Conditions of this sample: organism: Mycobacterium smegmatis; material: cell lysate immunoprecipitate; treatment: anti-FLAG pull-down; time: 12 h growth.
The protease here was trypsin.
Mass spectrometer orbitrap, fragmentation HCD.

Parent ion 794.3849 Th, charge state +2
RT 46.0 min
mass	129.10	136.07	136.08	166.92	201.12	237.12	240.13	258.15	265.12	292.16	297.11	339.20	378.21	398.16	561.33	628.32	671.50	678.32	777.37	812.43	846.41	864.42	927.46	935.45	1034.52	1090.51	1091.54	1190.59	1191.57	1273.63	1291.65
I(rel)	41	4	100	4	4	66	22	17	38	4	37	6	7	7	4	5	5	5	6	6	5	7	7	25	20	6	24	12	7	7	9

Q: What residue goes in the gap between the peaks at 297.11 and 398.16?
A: The spacing comes out at 101.05. That corresponds to threonine (T), residue mass 101.05.

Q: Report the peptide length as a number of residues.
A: 15 residues long.

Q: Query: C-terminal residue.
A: It is aspartate (D).

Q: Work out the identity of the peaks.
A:
m/z 136.08: immonium Y
m/z 237.12: int(TY-CO)
m/z 240.13: int(VSA-H2O)
m/z 258.15: int(VSA)
m/z 265.12: int(TY)
m/z 292.16: b2
m/z 297.11: y2
m/z 398.16: y3
m/z 678.32: b6
m/z 777.37: b7
m/z 846.41: b8-H2O
m/z 864.42: b8
m/z 935.45: b9
m/z 1034.52: b10
m/z 1091.54: b11
m/z 1190.59: b12
m/z 1191.57: y12-H2O
m/z 1273.63: b13-H2O
m/z 1291.65: b13

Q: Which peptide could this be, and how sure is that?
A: KYSQGNVSAVGVTYD - 99%

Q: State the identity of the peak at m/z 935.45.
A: Assignment for m/z 935.45: b9, i.e. the first 9 residues (KYSQGNVSA), charge 1+.